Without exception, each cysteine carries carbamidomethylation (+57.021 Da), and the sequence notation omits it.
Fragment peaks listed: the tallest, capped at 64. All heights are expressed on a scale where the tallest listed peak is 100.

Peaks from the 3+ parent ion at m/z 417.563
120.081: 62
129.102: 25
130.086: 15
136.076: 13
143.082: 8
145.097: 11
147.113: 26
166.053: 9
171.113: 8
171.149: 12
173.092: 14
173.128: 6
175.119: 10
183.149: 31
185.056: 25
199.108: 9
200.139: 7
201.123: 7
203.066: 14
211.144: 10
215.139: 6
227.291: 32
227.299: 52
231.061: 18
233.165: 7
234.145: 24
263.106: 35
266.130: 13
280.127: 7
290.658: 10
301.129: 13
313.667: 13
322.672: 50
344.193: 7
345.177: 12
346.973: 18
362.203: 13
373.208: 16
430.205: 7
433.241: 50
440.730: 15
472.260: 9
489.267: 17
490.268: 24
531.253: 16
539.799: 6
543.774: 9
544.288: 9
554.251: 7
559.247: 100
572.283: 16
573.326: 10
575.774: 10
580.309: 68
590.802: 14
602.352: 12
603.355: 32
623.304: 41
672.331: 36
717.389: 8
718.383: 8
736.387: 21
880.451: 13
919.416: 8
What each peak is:
129.102,y1-H2O
130.086,y1-NH3
136.076,immonium Y
145.097,a2
147.113,y1
173.092,b2
440.730,y7++
490.268,y8++
539.799,y9++
717.389,y6
880.451,y7
What it could be:
1. ATVVYQ[Deamidated]GERVK	60%
2. anything else	40%
Precursor neutral mass: 1249.667 Da

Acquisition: The sample was obtained from Homo sapiens. Peptides were generated by digestion with trypsin. Instrument and fragmentation method: Orbitrap Exploris 480, HCD.